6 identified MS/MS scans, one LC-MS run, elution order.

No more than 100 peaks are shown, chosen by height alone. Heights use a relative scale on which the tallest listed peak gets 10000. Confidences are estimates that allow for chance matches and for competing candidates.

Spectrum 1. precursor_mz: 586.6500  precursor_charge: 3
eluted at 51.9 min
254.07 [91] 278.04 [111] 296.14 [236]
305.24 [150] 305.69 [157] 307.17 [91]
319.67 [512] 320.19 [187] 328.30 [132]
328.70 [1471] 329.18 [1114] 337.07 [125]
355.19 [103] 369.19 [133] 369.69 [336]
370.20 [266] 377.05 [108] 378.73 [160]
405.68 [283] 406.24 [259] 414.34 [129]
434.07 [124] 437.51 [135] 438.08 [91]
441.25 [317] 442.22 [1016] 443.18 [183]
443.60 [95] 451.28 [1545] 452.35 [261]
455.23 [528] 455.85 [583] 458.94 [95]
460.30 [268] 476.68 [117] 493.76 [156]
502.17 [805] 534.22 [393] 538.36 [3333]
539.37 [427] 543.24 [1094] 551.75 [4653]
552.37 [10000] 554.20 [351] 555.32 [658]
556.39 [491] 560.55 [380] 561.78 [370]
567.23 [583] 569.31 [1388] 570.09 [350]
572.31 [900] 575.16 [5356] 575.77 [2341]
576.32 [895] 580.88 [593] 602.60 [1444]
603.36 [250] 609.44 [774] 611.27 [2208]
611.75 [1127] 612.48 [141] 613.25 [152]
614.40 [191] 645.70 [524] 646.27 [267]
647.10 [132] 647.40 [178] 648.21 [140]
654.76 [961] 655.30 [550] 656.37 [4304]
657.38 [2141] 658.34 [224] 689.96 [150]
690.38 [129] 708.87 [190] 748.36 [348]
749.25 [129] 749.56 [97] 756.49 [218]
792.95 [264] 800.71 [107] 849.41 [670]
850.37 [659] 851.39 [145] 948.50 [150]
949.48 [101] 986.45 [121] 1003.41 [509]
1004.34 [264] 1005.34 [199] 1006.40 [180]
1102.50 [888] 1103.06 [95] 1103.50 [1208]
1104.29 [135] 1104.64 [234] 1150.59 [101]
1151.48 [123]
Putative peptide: [TMTpro]-HITPGVTTDELDR (confidence 99%)
Calculated mass: 1756.9280 Da; Precursor error: +0.1 ppm; Cleavages seen: 6 of 12; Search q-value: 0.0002; Stretches of unproven order: P4-G5, T8-R13
Fragment matches: 748.36 = y6; 849.41 = y7; 1102.50 = y10; 551.75 = y10^2; 602.60 = y11^2; 442.22 = b1; 555.32 = b2; 656.37 = b3; 328.70 = b3^2; 405.68 = b5^2; 455.23 = b6^2; 543.24 = y10-NH3^2 or y10-H2O^2; 443.18 = b1+i; 657.38 = b3+i; 749.25 = y6+i

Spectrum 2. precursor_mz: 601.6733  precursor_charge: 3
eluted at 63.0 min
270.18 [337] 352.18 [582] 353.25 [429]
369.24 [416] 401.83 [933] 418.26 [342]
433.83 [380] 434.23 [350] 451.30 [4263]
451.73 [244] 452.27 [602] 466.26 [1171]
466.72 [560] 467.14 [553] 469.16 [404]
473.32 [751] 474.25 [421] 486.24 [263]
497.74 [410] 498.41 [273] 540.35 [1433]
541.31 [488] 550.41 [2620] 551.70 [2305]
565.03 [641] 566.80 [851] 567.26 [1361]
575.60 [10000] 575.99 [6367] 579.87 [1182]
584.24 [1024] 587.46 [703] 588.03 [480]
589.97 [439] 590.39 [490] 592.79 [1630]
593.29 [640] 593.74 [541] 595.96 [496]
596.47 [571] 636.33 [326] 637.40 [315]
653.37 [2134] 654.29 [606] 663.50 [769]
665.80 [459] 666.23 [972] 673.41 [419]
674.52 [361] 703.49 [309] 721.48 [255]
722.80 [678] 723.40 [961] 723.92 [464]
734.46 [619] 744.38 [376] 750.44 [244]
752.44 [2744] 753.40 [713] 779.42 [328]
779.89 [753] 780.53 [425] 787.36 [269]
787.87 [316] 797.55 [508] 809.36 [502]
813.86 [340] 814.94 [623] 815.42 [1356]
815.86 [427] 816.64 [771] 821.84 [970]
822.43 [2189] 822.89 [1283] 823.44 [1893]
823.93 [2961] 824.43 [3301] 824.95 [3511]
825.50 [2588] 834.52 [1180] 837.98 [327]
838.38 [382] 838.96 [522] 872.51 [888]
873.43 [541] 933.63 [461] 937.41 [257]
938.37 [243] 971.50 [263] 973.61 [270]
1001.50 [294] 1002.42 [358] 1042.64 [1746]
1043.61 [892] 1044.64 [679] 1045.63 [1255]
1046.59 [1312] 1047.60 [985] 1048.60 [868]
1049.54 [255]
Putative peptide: [TMTpro]-LLRDEGAAAENLAR (confidence 90%)
Calculated mass: 1801.9971 Da; Precursor error: +0.5 ppm; Cleavages seen: 7 of 13; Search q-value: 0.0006; Stretches of unproven order: L2-D4, A9-E10, N11-R14
Fragment matches: 473.32 = y4; 673.41 = y6; 744.38 = y7; 815.42 = y8; 872.51 = y9; 1001.50 = y10; 418.26 = b1; 401.83 = b4^2; 466.26 = b5^2; 666.23 = b10^2; 584.24 = y5-H2O; 873.43 = y9+i

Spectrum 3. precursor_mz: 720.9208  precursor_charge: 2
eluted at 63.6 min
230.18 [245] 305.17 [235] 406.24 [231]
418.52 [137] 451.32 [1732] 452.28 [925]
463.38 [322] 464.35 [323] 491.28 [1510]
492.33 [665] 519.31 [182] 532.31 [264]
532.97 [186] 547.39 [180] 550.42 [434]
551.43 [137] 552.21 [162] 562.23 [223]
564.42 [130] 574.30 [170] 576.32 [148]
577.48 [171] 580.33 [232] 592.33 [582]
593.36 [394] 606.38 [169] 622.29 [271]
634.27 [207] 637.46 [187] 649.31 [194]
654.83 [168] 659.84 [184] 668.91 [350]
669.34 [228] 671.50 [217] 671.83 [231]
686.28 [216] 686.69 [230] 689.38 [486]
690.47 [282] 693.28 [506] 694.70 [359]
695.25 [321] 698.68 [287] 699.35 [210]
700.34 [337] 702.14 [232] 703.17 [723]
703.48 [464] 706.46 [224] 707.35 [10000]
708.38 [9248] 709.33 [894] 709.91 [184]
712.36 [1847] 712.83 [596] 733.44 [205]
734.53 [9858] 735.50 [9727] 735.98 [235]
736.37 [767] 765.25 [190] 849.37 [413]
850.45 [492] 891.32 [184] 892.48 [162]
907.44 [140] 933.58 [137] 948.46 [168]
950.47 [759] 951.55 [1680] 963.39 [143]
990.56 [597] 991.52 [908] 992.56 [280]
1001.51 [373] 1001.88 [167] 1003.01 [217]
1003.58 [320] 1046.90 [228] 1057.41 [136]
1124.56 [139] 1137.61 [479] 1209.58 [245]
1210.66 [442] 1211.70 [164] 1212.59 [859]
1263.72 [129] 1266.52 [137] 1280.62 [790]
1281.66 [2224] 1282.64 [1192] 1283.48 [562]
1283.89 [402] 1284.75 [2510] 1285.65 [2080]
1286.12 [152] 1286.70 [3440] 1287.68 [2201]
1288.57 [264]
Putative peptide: [TMTpro]-WTDPSVK[TMTpro] (confidence 99%)
Calculated mass: 1439.8270 Da; Precursor error: +0.1 ppm; Cleavages seen: 6 of 6; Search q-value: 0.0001; Stretches of unproven order: none
Fragment matches: 451.32 = y1; 550.42 = y2; 637.46 = y3; 734.53 = y4; 950.47 = y6; 491.28 = b1; 592.33 = b2; 707.35 = b3; 990.56 = b6; 532.31 = y2-H2O; 689.38 = b3-H2O; 463.38 = a1; 492.33 = b1+i; 551.43 = y2+i; 690.47 = b3-H2O+i

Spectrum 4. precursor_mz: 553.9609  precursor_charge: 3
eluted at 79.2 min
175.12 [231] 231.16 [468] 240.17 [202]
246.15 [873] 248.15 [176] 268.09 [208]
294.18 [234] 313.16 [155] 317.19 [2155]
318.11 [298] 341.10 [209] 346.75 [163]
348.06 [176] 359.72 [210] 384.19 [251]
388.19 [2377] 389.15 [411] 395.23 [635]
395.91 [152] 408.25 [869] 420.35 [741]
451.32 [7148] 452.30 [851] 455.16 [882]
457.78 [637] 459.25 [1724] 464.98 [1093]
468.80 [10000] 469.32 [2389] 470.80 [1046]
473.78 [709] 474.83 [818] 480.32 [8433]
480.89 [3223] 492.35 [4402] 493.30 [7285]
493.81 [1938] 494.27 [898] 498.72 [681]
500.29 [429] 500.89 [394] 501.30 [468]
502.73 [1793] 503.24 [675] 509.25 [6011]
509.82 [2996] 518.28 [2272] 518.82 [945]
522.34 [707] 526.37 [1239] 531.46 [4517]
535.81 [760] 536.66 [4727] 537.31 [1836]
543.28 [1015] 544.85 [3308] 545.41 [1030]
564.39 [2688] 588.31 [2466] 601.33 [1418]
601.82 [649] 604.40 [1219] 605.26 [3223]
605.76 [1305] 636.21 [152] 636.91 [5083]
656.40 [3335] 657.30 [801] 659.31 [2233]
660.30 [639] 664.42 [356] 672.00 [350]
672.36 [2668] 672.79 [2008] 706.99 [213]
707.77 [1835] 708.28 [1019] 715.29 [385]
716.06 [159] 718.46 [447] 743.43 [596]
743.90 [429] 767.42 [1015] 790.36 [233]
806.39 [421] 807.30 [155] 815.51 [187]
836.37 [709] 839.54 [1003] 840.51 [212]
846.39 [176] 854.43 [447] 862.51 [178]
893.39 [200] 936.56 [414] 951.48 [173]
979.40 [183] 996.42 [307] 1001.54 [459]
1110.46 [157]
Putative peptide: [TMTpro]-DLAYSFAEAAAAR (confidence 90%)
Calculated mass: 1658.8589 Da; Precursor error: +1.2 ppm; Cleavages seen: 12 of 12; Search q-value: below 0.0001; Stretches of unproven order: none
Fragment matches: 175.12 = y1; 246.15 = y2; 317.19 = y3; 388.19 = y4; 459.25 = y5; 588.31 = y6; 659.31 = y7; 806.39 = y8; 893.39 = y9; 564.39 = y11^2; 420.35 = b1; 604.40 = b3; 767.42 = b4; 854.43 = b5; 1001.54 = b6; 501.30 = b6^2; 536.66 = b7^2; 601.33 = b8^2; 636.91 = b9^2; 672.36 = b10^2; 707.77 = b11^2; 743.43 = b12^2; 836.37 = b5-H2O; 492.35 = b6-H2O^2; 389.15 = y4+i; 660.30 = y7+i; 807.30 = y8+i

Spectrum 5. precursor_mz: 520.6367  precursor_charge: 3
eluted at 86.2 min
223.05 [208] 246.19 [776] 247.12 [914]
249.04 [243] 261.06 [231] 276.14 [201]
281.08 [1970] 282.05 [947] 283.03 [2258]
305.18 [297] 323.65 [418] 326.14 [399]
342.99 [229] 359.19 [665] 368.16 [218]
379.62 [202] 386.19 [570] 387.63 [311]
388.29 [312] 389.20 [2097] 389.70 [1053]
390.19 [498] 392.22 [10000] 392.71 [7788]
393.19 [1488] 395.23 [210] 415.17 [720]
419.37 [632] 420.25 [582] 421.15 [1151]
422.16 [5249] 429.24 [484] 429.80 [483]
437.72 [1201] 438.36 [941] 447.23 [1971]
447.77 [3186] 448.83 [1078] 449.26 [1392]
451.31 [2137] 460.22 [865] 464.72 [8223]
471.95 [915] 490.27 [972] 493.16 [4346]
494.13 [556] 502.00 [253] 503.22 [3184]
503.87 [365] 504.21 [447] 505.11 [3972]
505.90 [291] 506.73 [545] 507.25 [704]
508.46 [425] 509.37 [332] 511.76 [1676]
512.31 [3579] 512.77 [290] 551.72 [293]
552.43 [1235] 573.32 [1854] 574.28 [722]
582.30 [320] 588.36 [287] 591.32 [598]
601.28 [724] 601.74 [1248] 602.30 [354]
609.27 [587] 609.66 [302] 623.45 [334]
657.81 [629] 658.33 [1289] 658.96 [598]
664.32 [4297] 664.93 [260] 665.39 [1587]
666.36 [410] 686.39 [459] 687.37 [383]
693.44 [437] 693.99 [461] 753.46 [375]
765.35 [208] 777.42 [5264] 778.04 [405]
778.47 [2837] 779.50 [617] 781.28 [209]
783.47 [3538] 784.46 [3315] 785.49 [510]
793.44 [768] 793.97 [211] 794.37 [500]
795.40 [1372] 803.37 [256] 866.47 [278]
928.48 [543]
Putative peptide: [TMTpro]-ETELPLDVLAR (confidence 99%)
Calculated mass: 1558.8891 Da; Precursor error: -0.5 ppm; Cleavages seen: 6 of 10; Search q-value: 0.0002; Stretches of unproven order: E1-E3, D7-V8, A10-R11
Fragment matches: 246.19 = y2; 359.19 = y3; 573.32 = y5; 686.39 = y6; 783.47 = y7; 392.22 = y7^2; 449.26 = y8^2; 664.32 = b3; 777.42 = b4; 437.72 = b5^2; 601.74 = b8^2; 658.33 = b9^2; 574.28 = y5+i

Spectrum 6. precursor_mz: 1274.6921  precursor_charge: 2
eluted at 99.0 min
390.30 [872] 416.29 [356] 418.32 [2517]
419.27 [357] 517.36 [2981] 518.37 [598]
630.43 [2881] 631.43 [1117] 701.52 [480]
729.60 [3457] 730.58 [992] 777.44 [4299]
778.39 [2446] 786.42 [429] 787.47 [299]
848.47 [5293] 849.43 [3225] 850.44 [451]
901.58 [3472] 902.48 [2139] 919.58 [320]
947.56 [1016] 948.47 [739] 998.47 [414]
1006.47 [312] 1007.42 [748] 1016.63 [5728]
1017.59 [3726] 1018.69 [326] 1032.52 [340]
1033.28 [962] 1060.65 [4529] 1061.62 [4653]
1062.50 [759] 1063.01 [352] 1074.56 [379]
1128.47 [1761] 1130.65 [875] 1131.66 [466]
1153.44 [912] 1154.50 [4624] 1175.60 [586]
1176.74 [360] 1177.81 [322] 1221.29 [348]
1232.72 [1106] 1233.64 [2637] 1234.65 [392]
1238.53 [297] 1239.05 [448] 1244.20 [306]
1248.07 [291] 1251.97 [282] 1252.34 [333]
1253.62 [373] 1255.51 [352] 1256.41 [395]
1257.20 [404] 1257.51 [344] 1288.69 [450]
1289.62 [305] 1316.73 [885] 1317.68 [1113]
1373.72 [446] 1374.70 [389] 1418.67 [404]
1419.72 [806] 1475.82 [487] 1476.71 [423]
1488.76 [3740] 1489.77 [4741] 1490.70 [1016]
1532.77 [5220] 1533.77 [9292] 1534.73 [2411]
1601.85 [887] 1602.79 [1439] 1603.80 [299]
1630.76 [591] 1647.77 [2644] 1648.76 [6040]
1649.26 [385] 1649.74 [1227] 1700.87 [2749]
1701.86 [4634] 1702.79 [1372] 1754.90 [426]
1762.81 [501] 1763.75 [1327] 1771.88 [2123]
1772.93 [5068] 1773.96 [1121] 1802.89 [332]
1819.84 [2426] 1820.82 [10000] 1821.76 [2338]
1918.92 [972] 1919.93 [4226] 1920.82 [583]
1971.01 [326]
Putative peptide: [TMTpro]-IVLVGDDGGWGDLVAPTYAVAR (confidence 99%)
Calculated mass: 2547.3658 Da; Precursor error: +1.5 ppm; Cleavages seen: 16 of 21; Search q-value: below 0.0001; Stretches of unproven order: P16-Y18, A19-R22
Fragment matches: 416.29 = y4; 777.44 = y7; 848.47 = y8; 947.56 = y9; 1060.65 = y10; 1175.60 = y11; 1232.72 = y12; 1418.67 = y13; 1475.82 = y14; 1532.77 = y15; 1647.77 = y16; 1762.81 = y17; 1819.84 = y18; 1918.92 = y19; 418.32 = b1; 517.36 = b2; 630.43 = b3; 729.60 = b4; 786.42 = b5; 901.58 = b6; 1016.63 = b7; 1130.65 = b9; 1316.73 = b10; 1373.72 = b11; 1488.76 = b12; 1601.85 = b13; 1700.87 = b14; 1771.88 = b15; 1630.76 = y16-NH3; 1802.89 = y18-NH3; 998.47 = b7-H2O; 1754.90 = b15-NH3; 390.30 = a1; 701.52 = a4; 1288.69 = a10; 419.27 = b1+i; 518.37 = b2+i; 631.43 = b3+i; 730.58 = b4+i; 778.39 = y7+i; 849.43 = y8+i; 902.48 = b6+i; 948.47 = y9+i; 1017.59 = b7+i; 1131.66 = b9+i; 1176.74 = y11+i; 1374.70 = b11+i; 1476.71 = y14+i

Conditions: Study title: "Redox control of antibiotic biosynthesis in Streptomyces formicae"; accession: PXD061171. Derived from Streptomyces formicae. Conditions of this sample: material: whole-cell biomass; medium: SFM agar; time: 5 days growth. The digesting enzyme was trypsin. The mass spectrometer used was Orbitrap Eclipse, with CID as the fragmentation method. Fragment m/z values are accurate only to about 0.5.